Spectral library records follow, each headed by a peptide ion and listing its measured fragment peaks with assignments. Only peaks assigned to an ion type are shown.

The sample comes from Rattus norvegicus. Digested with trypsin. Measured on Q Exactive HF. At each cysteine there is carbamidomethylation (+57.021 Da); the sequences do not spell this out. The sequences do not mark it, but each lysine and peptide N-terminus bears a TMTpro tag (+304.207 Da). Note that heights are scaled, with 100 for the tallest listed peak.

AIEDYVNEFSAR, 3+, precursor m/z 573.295
120.081 14 immonium F
136.076 73 immonium Y
158.092 4 y1-NH3
159.076 2 SA internal
175.119 12 y1
214.119 2 VN internal
216.098 3 NE-CO internal
226.082 2 NE-H2O internal
227.066 3 ED-H2O internal
229.129 3 y2-NH3
244.093 5 NE internal
245.077 3 ED internal
246.156 3 y2
305.215 6 whole tag
316.162 4 y3-NH3
333.188 9 y3
343.160 2 VNE internal
348.257 7 a1
376.252 23 b1
391.161 3 NEF internal
461.341 3 a2
463.230 3 y4-NH3
480.257 22 y4
489.336 26 b2
591.289 3 y5-H2O
609.299 13 y5
618.378 13 b3
705.332 2 y6-H2O
706.316 12 y6-NH3
715.395 3 b4-H2O
723.342 66 y6
733.405 100 b4
805.384 6 y7-NH3
822.410 17 y7
868.473 10 a5
896.468 29 b5
985.475 3 y8
995.539 2 b6
1100.502 3 y9
Estimated confidence: almost certain, 99%